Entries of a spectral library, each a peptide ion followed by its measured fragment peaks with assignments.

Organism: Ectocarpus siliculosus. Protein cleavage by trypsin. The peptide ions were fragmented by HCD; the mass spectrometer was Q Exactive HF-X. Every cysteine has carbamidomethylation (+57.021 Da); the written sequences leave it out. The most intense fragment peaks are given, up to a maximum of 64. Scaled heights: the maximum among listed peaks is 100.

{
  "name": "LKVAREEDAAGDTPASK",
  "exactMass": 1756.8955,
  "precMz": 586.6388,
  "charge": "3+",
  "ms2": {"129.092": 5, "129.103": [100, "y1-H2O"], "130.086": [5, "y1-NH3"], "131.082": 17, "136.076": 5, "141.103": 4, "143.118": 5, "147.113": [14, "y1"], "159.077": 19, "172.071": 4, "175.120": 13, "184.170": 29, "210.025": 10, "215.101": 10, "215.132": 8, "218.149": 12, "226.155": 6, "229.093": 5, "234.145": [9, "y2"], "242.186": [9, "b2"], "244.165": 13, "255.146": 14, "256.170": 17, "267.116": 9, "272.172": 9, "286.201": 7, "302.271": 6, "327.203": 6, "331.233": 5, "336.167": 5, "337.169": 9, "341.254": [6, "b3"], "354.176": 7, "369.249": 8, "378.135": 10, "400.193": 11, "402.234": [17, "y4"], "470.312": 4, "471.314": 26, "472.252": 4, "503.283": [13, "y5"], "504.279": 6, "523.329": 12, "527.266": 4, "543.277": 5, "548.944": [5, "y16³⁺"], "549.286": 12, "558.322": 15, "569.297": 5, "569.382": 6, "570.293": 4, "577.809": 4, "578.303": 10, "675.329": [15, "y7"], "700.323": [10, "y14-H2O²⁺"], "709.334": [20, "y14²⁺"], "727.354": 4, "746.371": [6, "y8"], "749.852": [6, "y15-H2O²⁺"], "758.866": [66, "y15²⁺"], "795.409": 9, "817.405": [6, "y9"], "822.909": [10, "y16²⁺"], "1014.444": 7}
}
Reliability: 0.99

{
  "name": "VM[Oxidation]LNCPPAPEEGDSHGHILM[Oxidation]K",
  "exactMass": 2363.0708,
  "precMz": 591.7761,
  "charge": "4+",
  "ms2": {"166.086": 14, "171.149": 23, "175.119": 18, "185.165": 22, "199.108": 20, "199.144": 14, "200.139": 29, "210.026": 12, "211.009": 10, "213.160": 15, "215.403": 14, "227.102": 23, "228.134": 17, "228.171": 16, "230.149": [10, "y2-CH4SO"], "244.165": 39, "247.112": [17, "b2"], "266.149": [11, "internal PPA"], "294.148": [20, "y2"], "317.638": 25, "320.658": 11, "341.214": 12, "360.197": [14, "b3"], "366.164": 27, "407.231": [14, "y3"], "474.237": [11, "b4"], "477.256": 31, "489.227": [26, "y13³⁺"], "491.264": 20, "509.275": 17, "528.194": [14, "internal PEEGD"], "543.258": 27, "577.610": [12, "y16³⁺"], "620.295": [18, "y11²⁺"], "620.788": 11, "629.373": 55, "634.268": [97, "b5"], "660.284": 15, "680.890": 16, "684.814": [12, "y12²⁺"], "701.339": [42, "y13-CH4SO²⁺"], "709.422": 20, "714.408": 10, "724.335": [12, "y13-H2O²⁺"], "728.444": 16, "731.319": [22, "b6"], "733.339": [100, "y13²⁺"], "762.426": 12, "763.408": 19, "772.884": 18, "773.360": 11, "785.903": 14, "787.448": 41, "817.385": [13, "y15²⁺"], "842.485": 33, "843.459": 82, "939.426": 11, "946.351": 10, "954.483": 11, "955.575": 52, "956.394": 26, "1054.640": 16, "1059.453": 13, "1172.536": 10}
}
Reliability: 0.99